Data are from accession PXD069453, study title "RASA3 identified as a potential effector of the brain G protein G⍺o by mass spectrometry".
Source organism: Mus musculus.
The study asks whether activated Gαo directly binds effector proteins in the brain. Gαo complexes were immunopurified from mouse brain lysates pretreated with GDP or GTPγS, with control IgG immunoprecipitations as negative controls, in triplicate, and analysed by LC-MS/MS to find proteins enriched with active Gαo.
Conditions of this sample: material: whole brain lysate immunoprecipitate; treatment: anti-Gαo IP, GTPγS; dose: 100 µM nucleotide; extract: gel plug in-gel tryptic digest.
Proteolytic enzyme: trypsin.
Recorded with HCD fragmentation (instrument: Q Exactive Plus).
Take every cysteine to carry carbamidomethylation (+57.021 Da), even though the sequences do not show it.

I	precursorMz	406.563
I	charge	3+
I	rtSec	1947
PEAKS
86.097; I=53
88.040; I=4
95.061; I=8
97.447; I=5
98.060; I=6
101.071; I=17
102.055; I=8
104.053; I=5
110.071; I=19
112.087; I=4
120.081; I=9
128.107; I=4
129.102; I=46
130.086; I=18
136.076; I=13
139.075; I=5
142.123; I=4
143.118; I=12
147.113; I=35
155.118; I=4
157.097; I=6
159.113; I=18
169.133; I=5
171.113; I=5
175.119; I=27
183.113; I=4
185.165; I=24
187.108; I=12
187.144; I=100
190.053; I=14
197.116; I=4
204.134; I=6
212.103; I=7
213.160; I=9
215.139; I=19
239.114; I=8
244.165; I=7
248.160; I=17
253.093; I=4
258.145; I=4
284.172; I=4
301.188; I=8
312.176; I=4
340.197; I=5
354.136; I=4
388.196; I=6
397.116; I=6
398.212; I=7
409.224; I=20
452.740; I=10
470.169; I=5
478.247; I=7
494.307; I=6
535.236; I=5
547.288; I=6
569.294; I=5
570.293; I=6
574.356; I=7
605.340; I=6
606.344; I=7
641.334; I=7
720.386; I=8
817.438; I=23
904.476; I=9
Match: TLVSPNKTETK
Certainty: 0.99
Modified residues: none
Elemental formula: C52H92N14O19
Monoisotopic mass: 1216.6663 Da
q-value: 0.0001
Protein's organism: Mus musculus
What each peak is: y1 (147.113); y2 (248.160); y4 (478.247); y5 (606.344); y6 (720.386); y7 (817.438); y7^2+ (409.224); y8 (904.476); y8^2+ (452.740); b2 (215.139); y1-18 (129.102); y1-17 (130.086); a2 (187.144); int(VS-28) (159.113); int(LV-28) (185.165); int(VS) (187.108); int(PN) (212.103); int(LV) (213.160); int(PNK) (340.197); L/I immonium (86.097); E immonium (102.055)